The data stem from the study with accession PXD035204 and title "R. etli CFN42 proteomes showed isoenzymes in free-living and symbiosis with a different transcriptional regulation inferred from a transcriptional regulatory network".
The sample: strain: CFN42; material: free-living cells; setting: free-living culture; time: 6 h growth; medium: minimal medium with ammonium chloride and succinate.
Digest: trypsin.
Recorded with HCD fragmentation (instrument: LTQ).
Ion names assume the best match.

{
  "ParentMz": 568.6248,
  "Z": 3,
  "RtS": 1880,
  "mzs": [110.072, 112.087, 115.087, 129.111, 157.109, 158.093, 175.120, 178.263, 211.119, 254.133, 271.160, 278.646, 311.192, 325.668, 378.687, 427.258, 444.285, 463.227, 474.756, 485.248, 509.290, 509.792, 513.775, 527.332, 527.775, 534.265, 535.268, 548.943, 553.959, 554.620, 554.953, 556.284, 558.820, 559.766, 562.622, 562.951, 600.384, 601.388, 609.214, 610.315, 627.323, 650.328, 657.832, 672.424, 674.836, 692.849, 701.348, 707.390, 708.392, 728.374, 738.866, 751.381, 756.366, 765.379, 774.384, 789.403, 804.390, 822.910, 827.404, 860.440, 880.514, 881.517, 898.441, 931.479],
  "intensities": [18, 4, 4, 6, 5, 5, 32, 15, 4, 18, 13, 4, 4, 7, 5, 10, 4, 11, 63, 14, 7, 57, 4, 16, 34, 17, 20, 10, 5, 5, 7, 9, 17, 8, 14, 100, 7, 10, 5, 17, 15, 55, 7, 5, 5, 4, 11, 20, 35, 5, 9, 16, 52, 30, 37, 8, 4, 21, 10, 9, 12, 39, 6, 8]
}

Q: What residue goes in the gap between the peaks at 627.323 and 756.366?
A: A gap of 129.043 fits glutamate (E), residue mass 129.043.

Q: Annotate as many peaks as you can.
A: 175.120 = y1+ +R; 650.328 = y5+; 325.668 = y5++; 474.756 = y8++ +AAR; 610.315 = y11++ +AAE; 674.836 = y12++ +E; 738.866 = y13++ +Q; 774.384 = y14++ +A; 485.248 = b4+; 556.284 = b5+ +A; 278.646 = b5++; 627.323 = b6+ +A; 756.366 = b7+ +E; 378.687 = b7++; 827.404 = b8+ +A; 898.441 = b9+ +A; 527.775 = b10++ +R; 657.832 = b12++ +PY; 701.348 = b13++ +S; 765.379 = b14++ +Q; 157.109 = y1-H2O+; 158.093 = y1-NH3+; 535.268 = y4-H2O+; 789.403 = y6-NH3+; 860.440 = y7-NH3+; 931.479 = y8-NH3+; 211.119 = b2-NH3+; 728.374 = a7+; 562.622 = parent-H2O+++; 562.951 = parent-NH3+++; 112.087 = Imm-R-NH3

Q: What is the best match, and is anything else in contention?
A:
#1 RAQEAAEAARPYSQR | 99%

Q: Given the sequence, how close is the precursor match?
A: The m/z should be 568.6239 in theory, so the error is +1.5 ppm.

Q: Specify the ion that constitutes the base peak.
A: m/z 562.951 corresponds to parent-NH3+++, i.e. the whole peptide after loss of ammonia.

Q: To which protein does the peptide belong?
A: ATP synthase gamma chain (atpG, B3PQ69), residues 34 to 48.

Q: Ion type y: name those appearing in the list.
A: y1, y5, y8, y11, y12, y13 and y14.